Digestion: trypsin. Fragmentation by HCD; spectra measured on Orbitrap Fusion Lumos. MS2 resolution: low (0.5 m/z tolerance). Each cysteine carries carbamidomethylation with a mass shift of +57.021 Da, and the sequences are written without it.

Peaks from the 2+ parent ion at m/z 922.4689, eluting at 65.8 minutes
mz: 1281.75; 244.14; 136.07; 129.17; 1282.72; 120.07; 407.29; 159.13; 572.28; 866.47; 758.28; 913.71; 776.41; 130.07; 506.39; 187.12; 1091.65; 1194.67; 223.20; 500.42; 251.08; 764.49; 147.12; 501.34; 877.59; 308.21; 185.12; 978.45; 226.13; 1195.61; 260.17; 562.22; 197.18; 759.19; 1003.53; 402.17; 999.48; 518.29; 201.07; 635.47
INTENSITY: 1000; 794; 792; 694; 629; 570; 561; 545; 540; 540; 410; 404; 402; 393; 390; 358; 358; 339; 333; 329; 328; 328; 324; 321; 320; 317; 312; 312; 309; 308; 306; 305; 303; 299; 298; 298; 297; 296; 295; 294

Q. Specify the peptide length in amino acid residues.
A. It has 17 residues.

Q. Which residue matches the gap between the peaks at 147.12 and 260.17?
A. The step is 113.05; leucine or isoleucine (L/I) has residue mass 113.08 and matches it.

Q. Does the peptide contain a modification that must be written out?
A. No modifications to list.

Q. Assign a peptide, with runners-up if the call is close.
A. VGSYGVSDTTLEEVFLK
Estimated confidence: very strong, 99%
Alternatives: none found

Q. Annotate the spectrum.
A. imm. F 120.07, a2 129.17, imm. Y 136.07, y1 147.12, b3-H2O 226.13, b3 244.14, y2 260.17, y3 or b4 407.29, y4 506.39, y5 635.47, y6 764.49, b9 866.47, y7 877.59, parent-H2O(2+) 913.71, y8 978.45, y10 1194.67, y10 iso1 1195.61, y11 1281.75, y11 iso1 1282.72

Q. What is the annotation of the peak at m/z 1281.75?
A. That peak, m/z 1281.75, is y11: the last 11 residues (SDTTLEEVFLK), charge 1+.

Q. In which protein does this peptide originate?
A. ATP-binding cassette sub-family A member 1 (A0A913YNB4), residues 1447 to 1463; the same sequence is also encoded elsewhere (other genes: 1).

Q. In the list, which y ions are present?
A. y1, y2, y4, y5, y6, y7, y8, y10 and y11.

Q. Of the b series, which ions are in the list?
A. b3 and b9.